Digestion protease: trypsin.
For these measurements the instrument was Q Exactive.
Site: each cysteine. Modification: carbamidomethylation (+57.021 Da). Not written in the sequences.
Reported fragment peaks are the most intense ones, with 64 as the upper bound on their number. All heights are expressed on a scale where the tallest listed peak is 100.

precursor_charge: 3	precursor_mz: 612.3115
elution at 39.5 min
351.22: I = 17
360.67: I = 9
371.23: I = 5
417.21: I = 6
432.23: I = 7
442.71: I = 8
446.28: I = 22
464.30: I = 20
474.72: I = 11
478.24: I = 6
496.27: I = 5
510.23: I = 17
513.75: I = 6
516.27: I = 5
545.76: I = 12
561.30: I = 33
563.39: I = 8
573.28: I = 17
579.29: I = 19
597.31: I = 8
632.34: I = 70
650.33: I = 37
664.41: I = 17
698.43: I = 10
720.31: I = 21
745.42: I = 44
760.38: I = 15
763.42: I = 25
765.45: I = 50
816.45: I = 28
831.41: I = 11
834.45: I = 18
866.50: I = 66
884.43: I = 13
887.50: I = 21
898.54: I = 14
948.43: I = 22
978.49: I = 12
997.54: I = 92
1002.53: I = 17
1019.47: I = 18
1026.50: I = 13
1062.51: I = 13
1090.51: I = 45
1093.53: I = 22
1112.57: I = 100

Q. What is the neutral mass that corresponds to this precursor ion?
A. Applying (m/z − 1.00728) × 3 yields 1833.913 Da.

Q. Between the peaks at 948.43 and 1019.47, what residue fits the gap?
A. The residue mass of alanine (A) is 71.04, which matches the gap of 71.04.

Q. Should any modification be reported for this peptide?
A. Yes, it carries oxidation on M6.

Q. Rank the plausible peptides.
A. GRPFDM[Oxidation]LDAALADTVAR - confident

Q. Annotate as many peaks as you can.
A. 417.21 = b7^2 | 446.28 = y4 | 474.72 = b8^2 | 510.23 = b9^2 | 545.76 = b10^2 | 561.30 = y5 | 573.28 = b5 | 632.34 = y6 | 720.31 = b6 | 745.42 = y7 | 816.45 = y8 | 884.43 = b8-CH4SO | 887.50 = y9 | 948.43 = b8 | 1002.53 = y10 | 1019.47 = b9 | 1026.50 = b10-CH4SO | 1062.51 = a10 | 1090.51 = b10
Probably mixed in: SIDAGDYDYAIAFQER [z=3] - 579.29 = y4 | 650.33 = y5 | 763.42 = y6 | 834.45 = y7